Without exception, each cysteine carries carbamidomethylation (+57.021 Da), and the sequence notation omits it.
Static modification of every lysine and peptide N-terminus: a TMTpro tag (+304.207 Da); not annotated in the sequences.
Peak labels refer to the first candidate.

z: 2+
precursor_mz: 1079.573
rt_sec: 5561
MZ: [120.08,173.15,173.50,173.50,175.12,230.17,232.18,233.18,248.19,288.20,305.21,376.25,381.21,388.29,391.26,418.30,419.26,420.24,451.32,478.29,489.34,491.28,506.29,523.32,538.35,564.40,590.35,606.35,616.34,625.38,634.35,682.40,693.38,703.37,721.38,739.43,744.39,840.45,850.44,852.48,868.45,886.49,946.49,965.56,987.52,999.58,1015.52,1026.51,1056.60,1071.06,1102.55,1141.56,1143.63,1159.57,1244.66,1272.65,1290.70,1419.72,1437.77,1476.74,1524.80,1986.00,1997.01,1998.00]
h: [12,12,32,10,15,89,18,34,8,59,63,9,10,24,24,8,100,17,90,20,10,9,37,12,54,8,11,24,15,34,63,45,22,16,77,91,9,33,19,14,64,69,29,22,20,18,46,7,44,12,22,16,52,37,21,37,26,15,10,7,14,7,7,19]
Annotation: 451.32 is y1+, 538.35 is y2+, 625.38 is y3+, 682.40 is y4+, 739.43 is y5+, 886.49 is y6+, 999.58 is y7+, 1056.60 is y8+, 1143.63 is y9+, 1290.70 is y10+, 1437.77 is y11+, 1524.80 is y12+, 419.26 is b1+, 506.29 is b2+, 634.35 is b3+, 721.38 is b4+, 868.45 is b5+, 1015.52 is b6+, 1102.55 is b7+, 1159.57 is b8+, 1272.65 is b9+, 1419.72 is b10+, 1476.74 is b11+, 616.34 is b3-H2O+, 703.37 is b4-H2O+, 850.44 is b5-H2O+, 1141.56 is b8-H2O+, 391.26 is a1+, 478.29 is a2+, 606.35 is a3+, 693.38 is a4+, 840.45 is a5+, 987.52 is a6+, 1244.66 is a9+, 1071.06 is prec-NH3++, 120.08 is imm(F), 305.21 is cleaved tag
Peptide matches:
1) NSQSFFSGLFGGSSK [high, 99%]
Elemental formula: C85[13C]14H150N20[15N]4O29; Matched intensity: 73%; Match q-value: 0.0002; Source protein: Alpha-soluble NSF attachment protein (Napa, P54921); Location: 23-37; Organism: Rattus norvegicus; Measured neutral mass: 2157.131 Da; Residues the ladder does not order: none

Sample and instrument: The sample was obtained from Rattus norvegicus. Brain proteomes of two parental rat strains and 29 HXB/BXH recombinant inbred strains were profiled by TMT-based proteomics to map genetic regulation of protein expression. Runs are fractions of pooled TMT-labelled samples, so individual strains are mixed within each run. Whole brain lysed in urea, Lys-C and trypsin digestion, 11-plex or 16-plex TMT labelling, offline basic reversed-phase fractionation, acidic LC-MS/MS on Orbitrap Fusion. Sample conditions: material: whole brain. The protease used was trypsin. Acquisition: HCD on Orbitrap Fusion.